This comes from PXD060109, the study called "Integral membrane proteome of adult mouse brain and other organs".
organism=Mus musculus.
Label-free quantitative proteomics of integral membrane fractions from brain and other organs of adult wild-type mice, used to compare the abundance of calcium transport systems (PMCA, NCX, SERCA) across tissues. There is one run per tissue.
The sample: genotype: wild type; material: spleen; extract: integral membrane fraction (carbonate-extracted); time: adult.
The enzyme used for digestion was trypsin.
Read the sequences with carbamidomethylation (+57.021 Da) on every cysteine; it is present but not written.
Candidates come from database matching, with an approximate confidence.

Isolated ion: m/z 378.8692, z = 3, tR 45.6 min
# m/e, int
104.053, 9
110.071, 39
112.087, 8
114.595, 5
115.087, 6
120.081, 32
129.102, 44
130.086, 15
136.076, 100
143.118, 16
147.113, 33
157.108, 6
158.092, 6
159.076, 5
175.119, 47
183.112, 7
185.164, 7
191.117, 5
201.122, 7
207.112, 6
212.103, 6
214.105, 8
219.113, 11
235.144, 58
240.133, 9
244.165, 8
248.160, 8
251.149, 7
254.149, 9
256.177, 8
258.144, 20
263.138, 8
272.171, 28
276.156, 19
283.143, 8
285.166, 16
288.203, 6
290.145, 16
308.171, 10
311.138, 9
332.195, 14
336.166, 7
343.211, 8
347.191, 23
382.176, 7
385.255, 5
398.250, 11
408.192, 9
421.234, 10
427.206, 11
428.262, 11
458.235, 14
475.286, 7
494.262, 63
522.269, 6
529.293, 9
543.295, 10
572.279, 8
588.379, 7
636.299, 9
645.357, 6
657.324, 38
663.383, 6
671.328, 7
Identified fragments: 112.09 imm R-NH3; 129.10 y1-H2O; 130.09 y1-NH3; 147.11 y1; 191.12 b3-NH3^2; 248.16 y2; 285.17 b2; 398.25 b3; 408.19 y3; 636.30 y5
Interpretation: RQLTDLCTK, good
Modifications: only the fixed ones
Theoretical neutral mass: 1133.5863 Da
Mass error: -0.5 ppm
Share of listed intensity explained: 16%
Protein match: LETM1 domain-containing protein 1 (Letmd1, Q924L1)
Position in protein: 212-220
Protein's organism: Mus musculus
Neutral mass: 1133.586 Da
Residues the ladder does not order: R1-Q2, D5-L6